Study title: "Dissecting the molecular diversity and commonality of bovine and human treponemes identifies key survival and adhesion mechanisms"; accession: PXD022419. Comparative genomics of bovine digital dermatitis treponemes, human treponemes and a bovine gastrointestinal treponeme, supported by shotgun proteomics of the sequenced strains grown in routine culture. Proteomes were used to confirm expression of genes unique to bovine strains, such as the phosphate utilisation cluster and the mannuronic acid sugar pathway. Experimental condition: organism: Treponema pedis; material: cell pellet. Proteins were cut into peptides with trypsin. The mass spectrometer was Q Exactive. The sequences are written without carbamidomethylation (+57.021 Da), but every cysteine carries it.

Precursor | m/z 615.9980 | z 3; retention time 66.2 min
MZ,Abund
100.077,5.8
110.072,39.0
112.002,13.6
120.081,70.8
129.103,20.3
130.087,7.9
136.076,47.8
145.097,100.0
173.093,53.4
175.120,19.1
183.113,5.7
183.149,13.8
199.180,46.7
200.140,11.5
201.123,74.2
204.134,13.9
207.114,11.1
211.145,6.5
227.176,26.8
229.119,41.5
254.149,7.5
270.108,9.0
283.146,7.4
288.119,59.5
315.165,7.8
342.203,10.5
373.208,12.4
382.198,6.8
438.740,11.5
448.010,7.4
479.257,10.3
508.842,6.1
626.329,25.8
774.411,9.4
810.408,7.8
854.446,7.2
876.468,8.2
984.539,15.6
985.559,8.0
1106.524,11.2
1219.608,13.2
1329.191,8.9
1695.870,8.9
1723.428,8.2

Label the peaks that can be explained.
110.072 is Imm-H, 120.081 is Imm-F, 129.103 is y1-18, 130.087 is y1-17, 145.097 is a2, 173.093 is b2, 199.180 is int. IL-28, 201.123 is int. DI-28, 204.134 is y2, 227.176 is int. IL, 229.119 is int. DI, 270.108 is b3-18, 288.119 is b3, 315.165 is y3-17, 342.203 is int. DIL, 382.198 is y6^2+, 438.740 is y7^2+, 479.257 is y4, 626.329 is y5, 876.468 is y7, 1106.524 is y9, 1219.608 is y10

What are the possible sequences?
TADILLIDDIHFFQGK (confidence 0.99)

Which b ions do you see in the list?
b2 and b3.

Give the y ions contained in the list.
y2, y4, y5, y6, y7, y9 and y10.